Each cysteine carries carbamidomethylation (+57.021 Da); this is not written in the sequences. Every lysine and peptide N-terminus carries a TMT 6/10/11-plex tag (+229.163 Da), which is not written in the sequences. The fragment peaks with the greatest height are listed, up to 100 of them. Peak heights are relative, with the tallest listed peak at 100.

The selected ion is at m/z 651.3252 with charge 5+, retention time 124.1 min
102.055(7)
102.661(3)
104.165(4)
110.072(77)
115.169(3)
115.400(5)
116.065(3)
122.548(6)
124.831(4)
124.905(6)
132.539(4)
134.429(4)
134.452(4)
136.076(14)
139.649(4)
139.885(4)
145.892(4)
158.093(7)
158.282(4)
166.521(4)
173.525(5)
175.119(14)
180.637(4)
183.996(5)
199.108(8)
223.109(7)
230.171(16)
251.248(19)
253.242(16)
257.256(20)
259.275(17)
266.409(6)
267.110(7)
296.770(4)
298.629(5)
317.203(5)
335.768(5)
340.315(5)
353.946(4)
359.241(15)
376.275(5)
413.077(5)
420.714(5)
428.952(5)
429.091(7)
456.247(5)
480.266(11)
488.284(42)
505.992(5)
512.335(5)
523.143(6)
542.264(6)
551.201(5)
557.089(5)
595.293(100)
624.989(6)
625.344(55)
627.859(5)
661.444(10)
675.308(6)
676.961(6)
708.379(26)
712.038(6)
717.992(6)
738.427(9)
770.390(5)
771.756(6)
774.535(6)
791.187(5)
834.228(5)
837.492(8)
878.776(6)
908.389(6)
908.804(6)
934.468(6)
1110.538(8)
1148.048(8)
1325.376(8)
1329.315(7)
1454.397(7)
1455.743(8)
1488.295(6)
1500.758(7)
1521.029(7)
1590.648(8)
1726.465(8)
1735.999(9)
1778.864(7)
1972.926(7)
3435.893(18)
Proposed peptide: SYDLPETESSRQYREETDVIHEALR (fairly high)
Modified residues: only the fixed ones
Elemental formula: C136[13C]4H219N38[15N]O50
Precursor mass error: -0.0 ppm
Share of listed intensity explained: 47%
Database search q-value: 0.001
Protein match: Rootletin (MGAL_10B030738, A0A8B6DTX0)
Residues: 474-498
Taxon: Mytilus galloprovincialis
Neutral mass: 3251.590 Da
Residues whose order the peaks leave open: P5-E6, T7-D18, A23-L24
Fragment matches:
102.055,E immonium
110.072,H immonium
136.076,Y immonium
158.093,y(1)-NH3
175.119,y(1)
230.171,whole tag
267.110,int. HE
317.203,b(1)
359.241,y(3)
480.266,b(2)
488.284,y(4)
595.293,b(3)
625.344,y(5)
708.379,b(4)
738.427,y(6)
837.492,y(7)
934.468,b(6)

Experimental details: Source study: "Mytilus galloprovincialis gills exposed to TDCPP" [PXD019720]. Sample: Mytilus galloprovincialis. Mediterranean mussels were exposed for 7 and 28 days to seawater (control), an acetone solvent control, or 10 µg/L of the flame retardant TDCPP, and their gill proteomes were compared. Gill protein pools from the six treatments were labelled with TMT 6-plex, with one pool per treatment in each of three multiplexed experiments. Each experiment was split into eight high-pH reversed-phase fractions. The sample: run type: fraction series; material: gills; mixed conditions: control, solvent control (acetone) and TDCPP 10 µg/L at 7 and 28 days; extract: high pH reversed-phase peptide fraction; fraction: fraction 2. For digestion, trypsin was used. The mass spectrometer used for acquisition was LTQ Orbitrap Elite.